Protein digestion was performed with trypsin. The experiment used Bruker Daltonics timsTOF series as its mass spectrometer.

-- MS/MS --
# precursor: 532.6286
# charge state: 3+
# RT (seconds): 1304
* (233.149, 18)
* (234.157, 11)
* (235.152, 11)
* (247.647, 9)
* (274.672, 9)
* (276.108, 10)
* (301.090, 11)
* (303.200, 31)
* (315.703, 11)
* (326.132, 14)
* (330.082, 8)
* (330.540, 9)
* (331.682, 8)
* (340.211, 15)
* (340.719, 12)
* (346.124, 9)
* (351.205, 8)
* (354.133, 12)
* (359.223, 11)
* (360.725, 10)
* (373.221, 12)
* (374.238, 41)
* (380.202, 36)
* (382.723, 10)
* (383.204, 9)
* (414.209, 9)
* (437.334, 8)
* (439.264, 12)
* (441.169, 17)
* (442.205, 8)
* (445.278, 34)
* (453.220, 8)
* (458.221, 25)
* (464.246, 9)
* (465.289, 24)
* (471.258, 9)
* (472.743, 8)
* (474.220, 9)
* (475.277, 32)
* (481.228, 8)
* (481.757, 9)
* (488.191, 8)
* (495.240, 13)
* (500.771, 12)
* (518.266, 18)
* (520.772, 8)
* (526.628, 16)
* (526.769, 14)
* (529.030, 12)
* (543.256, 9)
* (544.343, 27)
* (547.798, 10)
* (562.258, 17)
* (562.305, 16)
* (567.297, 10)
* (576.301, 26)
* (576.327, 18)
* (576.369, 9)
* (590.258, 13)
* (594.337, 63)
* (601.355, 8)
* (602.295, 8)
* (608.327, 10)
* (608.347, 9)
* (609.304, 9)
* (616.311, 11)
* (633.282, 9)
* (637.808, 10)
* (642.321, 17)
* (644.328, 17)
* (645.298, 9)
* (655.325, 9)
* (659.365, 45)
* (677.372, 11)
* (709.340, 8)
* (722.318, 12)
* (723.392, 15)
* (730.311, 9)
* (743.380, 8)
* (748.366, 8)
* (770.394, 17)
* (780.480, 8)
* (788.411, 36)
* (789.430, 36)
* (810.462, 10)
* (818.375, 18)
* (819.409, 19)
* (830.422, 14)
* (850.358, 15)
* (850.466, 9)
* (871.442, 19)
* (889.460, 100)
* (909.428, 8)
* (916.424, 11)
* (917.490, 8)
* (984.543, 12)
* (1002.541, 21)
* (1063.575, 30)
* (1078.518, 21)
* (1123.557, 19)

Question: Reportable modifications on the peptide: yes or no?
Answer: Negative.

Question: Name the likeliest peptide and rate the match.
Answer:
1. HGGKITLTEDVAAGVK (0.99)

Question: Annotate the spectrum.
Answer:
303.200 → y3
374.238 → y4
445.278 → y5
544.343 → y6
659.365 → y7
788.411 → y8
889.460 → y9
1002.541 → y10
380.202 → b4
594.337 → b6
526.769 → b10^2+
576.301 → b11^2+
770.394 → y8-H2O
871.442 → y9-H2O
475.277 → b5-H2O
576.327 → b6-H2O
567.297 → b11-H2O^2+
526.628 → precursor-H2O^3+
346.124 → internal TED